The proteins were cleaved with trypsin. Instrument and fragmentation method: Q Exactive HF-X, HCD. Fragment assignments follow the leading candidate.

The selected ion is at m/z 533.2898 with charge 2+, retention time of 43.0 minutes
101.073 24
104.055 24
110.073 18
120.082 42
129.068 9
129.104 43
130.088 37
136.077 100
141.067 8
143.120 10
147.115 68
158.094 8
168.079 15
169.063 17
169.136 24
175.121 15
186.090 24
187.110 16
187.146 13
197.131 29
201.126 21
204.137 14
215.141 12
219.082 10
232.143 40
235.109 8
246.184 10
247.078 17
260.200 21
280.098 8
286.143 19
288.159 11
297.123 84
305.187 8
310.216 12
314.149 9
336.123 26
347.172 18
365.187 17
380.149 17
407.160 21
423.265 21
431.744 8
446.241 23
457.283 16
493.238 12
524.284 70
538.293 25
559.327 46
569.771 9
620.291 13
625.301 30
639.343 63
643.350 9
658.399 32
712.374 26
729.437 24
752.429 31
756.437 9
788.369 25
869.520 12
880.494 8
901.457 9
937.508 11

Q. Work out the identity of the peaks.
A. 101.073 (a1) | 129.104 (y1-H2O) | 130.088 (y1-NH3) | 136.077 (Y immonium) | 147.115 (y1) | 158.094 (a2) | 168.079 (b2-H2O) | 169.063 (b2-NH3) | 186.090 (b2) | 187.146 (int. LT-CO) | 197.131 (int. LT-H2O) | 215.141 (int. LT) | 260.200 (y2) | 297.123 (b3-NH3) | 314.149 (b3) | 380.149 (int. TDY) | 423.265 (y3) | 431.744 (y7-H2O^2) | 493.238 (int. LTDY) | 524.284 (parent-H2O^2) | 538.293 (y4) | 625.301 (b6-H2O) | 639.343 (y5) | 752.429 (y6) | 788.369 (b7-H2O) | 880.494 (y7) | 901.457 (b8-H2O) | 937.508 (y8)

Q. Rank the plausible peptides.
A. QGQLTDYIK [very strong, 99%]

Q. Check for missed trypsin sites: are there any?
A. Count: 0.

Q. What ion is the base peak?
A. The identity of the m/z 136.077 peak is Y immonium: the immonium ion of tyrosine.

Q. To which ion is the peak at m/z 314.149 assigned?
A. The ion b3 accounts for m/z 314.149: the first 3 residues (QGQ), charge 1+.

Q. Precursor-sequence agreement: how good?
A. The error is +13.9 ppm relative to the theoretical m/z of 533.2824.